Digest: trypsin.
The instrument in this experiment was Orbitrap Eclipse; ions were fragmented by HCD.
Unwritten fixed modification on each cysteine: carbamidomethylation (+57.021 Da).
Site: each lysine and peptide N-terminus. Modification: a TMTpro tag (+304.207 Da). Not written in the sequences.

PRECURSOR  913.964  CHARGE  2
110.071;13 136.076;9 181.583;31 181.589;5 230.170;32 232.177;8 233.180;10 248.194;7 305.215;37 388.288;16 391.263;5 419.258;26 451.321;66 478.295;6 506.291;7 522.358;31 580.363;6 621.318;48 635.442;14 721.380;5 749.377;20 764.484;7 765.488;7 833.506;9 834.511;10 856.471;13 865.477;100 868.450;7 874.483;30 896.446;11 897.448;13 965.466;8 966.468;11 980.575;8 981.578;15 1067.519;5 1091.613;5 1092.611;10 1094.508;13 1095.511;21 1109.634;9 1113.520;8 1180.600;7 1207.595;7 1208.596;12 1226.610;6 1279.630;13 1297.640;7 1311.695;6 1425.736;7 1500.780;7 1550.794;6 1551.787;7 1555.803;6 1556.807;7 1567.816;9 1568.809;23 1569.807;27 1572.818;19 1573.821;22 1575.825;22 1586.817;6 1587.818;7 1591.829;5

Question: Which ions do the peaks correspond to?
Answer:
| m/z | ion |
|---|---|
| 305.215 | intact tag |
| 391.263 | a1+ |
| 419.258 | b1+ |
| 451.321 | y1+ |
| 478.295 | a2+ |
| 506.291 | b2+ |
| 522.358 | y2+ |
| 621.318 | b3+ |
| 635.442 | y3+ |
| 721.380 | a4+ |
| 749.377 | b4+ |
| 764.484 | y4+ |
| 833.506 | y5-H3PO4+ |
| 868.450 | a5+ |
| 896.446 | b5+ |
| 965.466 | b6-H3PO4+ |
| 980.575 | y6-H3PO4+ |
| 1094.508 | b7-H3PO4+ |
| 1207.595 | b8-H3PO4+ |

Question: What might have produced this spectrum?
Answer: NSDQFS[+79.9663]ELAK
Conf.: firm

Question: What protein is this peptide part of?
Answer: Protein phosphatase PPM6, putative (PF3D7_1309200, Q8IEM2), residues 152 to 161.